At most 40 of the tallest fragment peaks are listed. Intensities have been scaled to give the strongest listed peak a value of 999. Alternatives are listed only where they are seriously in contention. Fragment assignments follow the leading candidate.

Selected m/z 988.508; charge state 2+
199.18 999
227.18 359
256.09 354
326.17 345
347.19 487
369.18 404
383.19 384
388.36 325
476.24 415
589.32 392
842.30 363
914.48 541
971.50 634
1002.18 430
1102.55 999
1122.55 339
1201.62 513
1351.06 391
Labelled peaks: 199.18 a2 | 1102.55 y10 | 971.50 y9 | 914.48 y8 | 1201.62 y11 | 347.19 y3 | 476.24 y4 | 589.32 y5 | 383.19 int GPEV | 227.18 b2 | 326.17 int PEV
Proposed peptide: IIDSAQFVMGPEVLEAEK
Certainty: 0.90
Modifications: none; Elemental formula: C88H142N20O29S; Theoretical neutral mass: 1974.9972 Da; Intensity explained: 70%; Protein's organism: Chlorobaculum tepidum; Measured neutral mass: 1975.001 Da

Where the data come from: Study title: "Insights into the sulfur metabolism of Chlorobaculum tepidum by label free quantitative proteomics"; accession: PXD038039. The sample is from Chlorobaculum tepidum TLS. Recorded for this sample: material: whole cell lysate; time: 40 hours post incubation. Peptides were generated by digestion with trypsin. Precursors were fragmented using HCD.